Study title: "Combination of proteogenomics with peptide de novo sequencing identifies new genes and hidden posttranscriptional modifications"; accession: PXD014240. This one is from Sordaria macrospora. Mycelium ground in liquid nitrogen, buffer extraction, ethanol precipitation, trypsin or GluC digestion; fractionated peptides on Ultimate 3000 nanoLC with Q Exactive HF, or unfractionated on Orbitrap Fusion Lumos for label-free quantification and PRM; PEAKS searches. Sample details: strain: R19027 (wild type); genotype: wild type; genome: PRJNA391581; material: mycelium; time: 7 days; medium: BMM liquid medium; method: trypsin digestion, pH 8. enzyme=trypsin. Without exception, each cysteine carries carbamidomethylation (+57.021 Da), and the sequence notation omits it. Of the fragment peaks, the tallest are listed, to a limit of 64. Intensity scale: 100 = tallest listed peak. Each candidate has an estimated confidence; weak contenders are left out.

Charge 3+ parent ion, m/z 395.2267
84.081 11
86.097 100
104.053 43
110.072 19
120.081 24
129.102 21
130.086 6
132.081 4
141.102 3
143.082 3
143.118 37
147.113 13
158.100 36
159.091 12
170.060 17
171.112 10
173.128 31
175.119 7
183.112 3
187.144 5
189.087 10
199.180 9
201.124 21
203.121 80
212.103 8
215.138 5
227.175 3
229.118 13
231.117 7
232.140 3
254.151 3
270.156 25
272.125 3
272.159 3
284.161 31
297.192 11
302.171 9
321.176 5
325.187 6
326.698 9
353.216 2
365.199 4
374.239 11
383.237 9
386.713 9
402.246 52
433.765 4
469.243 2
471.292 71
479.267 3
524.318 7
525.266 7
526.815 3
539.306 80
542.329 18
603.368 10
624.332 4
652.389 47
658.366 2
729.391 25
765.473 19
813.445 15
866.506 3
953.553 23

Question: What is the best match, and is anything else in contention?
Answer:
1. MVSTLLHGLGR (99%)

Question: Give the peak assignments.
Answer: 86.097 (immonium L/I); 104.053 (immonium M); 110.072 (immonium H); 143.118 (internal GL-CO); 171.112 (internal GL); 175.119 (y1); 187.144 (internal TL-CO); 189.087 (internal ST); 199.180 (internal LL-CO); 203.121 (a2); 215.138 (internal TL); 227.175 (internal LL); 231.117 (b2); 232.140 (y2); 270.156 (y5²⁺); 284.161 (internal STL-H2O); 302.171 (internal STL); 326.698 (y6²⁺); 383.237 (y7²⁺); 402.246 (y4); 433.765 (y8²⁺); 526.815 (y10²⁺); 539.306 (y5); 652.389 (y6); 765.473 (y7); 953.553 (y9)